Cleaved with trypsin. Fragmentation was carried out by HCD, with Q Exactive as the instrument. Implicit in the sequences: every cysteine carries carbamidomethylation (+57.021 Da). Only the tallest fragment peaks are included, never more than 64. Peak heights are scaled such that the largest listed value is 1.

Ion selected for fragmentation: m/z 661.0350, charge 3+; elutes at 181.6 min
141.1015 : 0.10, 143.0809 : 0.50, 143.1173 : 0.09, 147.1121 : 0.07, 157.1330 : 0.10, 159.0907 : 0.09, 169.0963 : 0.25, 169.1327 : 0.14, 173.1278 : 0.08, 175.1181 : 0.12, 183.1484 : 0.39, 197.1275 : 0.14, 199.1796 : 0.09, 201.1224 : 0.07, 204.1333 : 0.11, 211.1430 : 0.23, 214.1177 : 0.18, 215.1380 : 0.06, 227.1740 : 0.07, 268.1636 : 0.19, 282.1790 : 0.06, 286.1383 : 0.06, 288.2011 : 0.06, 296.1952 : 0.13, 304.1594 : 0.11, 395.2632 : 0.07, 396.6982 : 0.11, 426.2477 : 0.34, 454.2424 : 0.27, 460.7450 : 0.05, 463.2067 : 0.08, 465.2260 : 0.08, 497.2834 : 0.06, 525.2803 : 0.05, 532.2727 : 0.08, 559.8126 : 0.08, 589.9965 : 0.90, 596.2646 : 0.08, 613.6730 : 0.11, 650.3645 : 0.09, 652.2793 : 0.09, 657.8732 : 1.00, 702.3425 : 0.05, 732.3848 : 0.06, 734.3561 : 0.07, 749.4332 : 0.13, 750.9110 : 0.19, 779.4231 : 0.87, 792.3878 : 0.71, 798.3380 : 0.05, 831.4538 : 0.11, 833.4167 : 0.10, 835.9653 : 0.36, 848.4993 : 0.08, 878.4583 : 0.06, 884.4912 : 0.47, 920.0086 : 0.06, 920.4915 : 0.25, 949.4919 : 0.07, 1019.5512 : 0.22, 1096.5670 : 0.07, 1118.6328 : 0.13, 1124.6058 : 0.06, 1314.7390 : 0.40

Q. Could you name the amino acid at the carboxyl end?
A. K = lysine.

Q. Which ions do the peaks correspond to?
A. 147.1121: y1+; 204.1333: y2+; 465.2260: y5+; 596.2646: y6+; 792.3878: y8+; 396.6982: y8++; 920.4915: y9+; 460.7450: y9++; 1019.5512: y10+; 559.8126: y11++; 1314.7390: y13+; 657.8732: y13++; 750.9110: y14++; 779.4231: y15++; 835.9653: y16++; 884.4912: y17++; 589.9965: y17+++; 920.0086: y18++; 613.6730: y18+++; 143.0809: b2+; 214.1177: b3+; 141.1015: internal AP-CO; 169.0963: internal AP; 169.1327: internal PV-CO; 183.1484: internal PL-CO; 197.1275: internal PV; 211.1430: internal PL; 268.1636: internal PLG; 282.1790: internal APL; 296.1952: internal PVV; 395.2632: internal PVVV; 454.2424: internal PLGW; 650.3645: internal PLGWPV; 159.0907: immonium W

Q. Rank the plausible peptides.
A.
1. AAAPLGWPVVVKPVMSSSGK - secure, 99%